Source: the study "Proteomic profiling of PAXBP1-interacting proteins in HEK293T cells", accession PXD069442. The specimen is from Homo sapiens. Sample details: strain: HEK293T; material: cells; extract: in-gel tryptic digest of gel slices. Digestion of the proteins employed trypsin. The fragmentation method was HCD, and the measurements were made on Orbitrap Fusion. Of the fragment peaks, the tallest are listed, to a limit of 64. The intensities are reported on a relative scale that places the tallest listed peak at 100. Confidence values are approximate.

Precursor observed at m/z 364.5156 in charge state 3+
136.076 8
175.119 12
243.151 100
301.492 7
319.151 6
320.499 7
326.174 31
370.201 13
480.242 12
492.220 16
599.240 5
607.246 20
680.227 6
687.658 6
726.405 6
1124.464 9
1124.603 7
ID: DGYRDGPRR (prob. 90%)
Mods: none
Calculated mass: 1090.5268 Da
Precursor error: -1.7 ppm
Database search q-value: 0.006
Protein: Eukaryotic translation initiation factor 4B (EIF4B, P23588)
Location: 239-247
Taxon: Homo sapiens
Neutral mass: 1090.525 Da
Stretches of unproven order: G2-R4, G6-R8
Fragment ions:
* 136.076 = Imm-Y
* 175.119 = y1
* 243.151 = y4^2
* 326.174 = y8^3
* 370.201 = y6-NH3^2
* 480.242 = y8-NH3^2
* 492.220 = b4
* 607.246 = b5